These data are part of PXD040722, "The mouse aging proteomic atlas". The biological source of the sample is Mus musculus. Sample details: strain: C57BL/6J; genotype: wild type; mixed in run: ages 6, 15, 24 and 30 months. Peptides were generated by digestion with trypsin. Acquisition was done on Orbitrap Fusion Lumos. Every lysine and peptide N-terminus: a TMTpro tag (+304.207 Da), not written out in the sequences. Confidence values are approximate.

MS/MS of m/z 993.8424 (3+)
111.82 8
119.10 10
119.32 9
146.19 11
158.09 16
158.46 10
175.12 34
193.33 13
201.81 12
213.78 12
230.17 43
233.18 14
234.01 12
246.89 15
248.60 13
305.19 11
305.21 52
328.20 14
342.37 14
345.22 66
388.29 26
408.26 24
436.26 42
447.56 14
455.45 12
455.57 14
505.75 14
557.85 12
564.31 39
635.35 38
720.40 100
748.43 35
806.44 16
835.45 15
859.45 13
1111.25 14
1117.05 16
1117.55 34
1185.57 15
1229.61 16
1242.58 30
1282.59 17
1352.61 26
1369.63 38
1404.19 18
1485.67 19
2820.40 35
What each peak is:
mz,ion
175.12,y1 +R
345.22,y3 +GL
720.40,y6 +FVE
1369.63,y12
436.26,b1 +M
564.31,b2 +Q
635.35,b3 +A
748.43,b4 +I
158.09,y1-NH3
328.20,y3-NH3
1352.61,y12-NH3
408.26,a1
305.21,intact tag
Suggested sequence: MQAISNNKDQGGYEDFVEGLR
Confidence: 90%
Modifications: only the fixed ones
Theoretical neutral mass: 2978.5053 Da
Intensity explained: 49%
Bond coverage: 8 of 20
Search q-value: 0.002
Protein match: Myosin light chain 1/3, skeletal muscle isoform (Myl1, P05977)
Position in protein: 111-131
Observed mass: 2978.505 Da
Cleavage: one end was not made by the enzyme
Residues whose order the peaks leave open: S5-D9, Q10-D15, F16-E18, G19-L20